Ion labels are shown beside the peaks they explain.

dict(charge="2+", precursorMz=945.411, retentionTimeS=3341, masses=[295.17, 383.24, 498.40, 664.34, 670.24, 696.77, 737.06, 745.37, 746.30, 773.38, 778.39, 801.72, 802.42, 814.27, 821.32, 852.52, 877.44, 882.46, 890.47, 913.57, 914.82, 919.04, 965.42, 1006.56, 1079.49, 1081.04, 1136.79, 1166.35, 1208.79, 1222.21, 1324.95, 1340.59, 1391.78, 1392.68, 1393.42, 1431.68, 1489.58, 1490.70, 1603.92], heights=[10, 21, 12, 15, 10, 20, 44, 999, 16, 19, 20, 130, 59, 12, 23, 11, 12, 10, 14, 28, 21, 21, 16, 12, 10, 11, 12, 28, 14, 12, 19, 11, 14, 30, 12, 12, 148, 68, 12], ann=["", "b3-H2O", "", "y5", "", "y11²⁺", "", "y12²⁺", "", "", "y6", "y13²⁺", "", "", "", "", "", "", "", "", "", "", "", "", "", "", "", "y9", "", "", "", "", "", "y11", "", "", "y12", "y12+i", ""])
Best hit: WTLPPEC[+57.0215]VENNENC[+57.0215]K
Match confidence: probable
PTMs: carbamidomethylation on C7 and carbamidomethylation on C14
Formula: C79H120N22O28S2
Monoisotopic mass: 1888.8084 Da
Share of listed intensity explained: 75%
Backbone bonds with an ion: 6 of 14
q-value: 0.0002
Source protein: Coagulation factor XIII B chain (F13B, P05160)
Protein positions: 383-397
Precursor neutral mass: 1888.807 Da
Order not fixed by the main ion series: W1-T2, P5-E6, C7-E9, N11-K15

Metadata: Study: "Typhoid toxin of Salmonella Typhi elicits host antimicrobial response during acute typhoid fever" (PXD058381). Derived from Homo sapiens. Plasma immunodepleted of 14 abundant proteins (MARS-14), acetone precipitated, S-Trap trypsin digestion; nanoLC (125 min gradient, C18) on Orbitrap Elite, label-free quantification with MaxQuant. Sample conditions: material: blood plasma, immunodepleted of 14 abundant proteins. Proteolysis: trypsin. Run on LTQ Orbitrap Elite, fragmented with CID. Low-resolution MS/MS; allow 0.5 m/z on fragment masses.